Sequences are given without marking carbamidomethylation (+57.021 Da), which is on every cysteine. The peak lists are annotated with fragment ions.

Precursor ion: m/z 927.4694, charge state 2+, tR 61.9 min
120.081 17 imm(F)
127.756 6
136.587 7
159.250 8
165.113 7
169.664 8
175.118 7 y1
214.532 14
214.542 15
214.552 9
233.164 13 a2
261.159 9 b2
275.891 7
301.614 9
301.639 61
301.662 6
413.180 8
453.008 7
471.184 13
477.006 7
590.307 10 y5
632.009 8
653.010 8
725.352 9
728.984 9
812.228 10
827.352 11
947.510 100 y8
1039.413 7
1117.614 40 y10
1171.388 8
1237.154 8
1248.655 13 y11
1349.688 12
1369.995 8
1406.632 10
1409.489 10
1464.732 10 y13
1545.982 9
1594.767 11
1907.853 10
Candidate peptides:
* LFEDTMGLPLFMGQVR (99%)
PTMs: none
Calculated mass: 1852.9216 Da
Precursor error: +1.4 ppm
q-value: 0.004
Precursor neutral mass: 1852.924 Da
Residues whose order the peaks leave open: L1-F2, D4-T5, G7-L8, P9-F11, M12-V15

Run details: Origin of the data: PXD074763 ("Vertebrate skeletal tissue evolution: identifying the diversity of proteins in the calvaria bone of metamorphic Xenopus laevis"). The biological material was derived from Xenopus laevis. The digestion used trypsin. Run on Q Exactive HF-X, fragmented with HCD.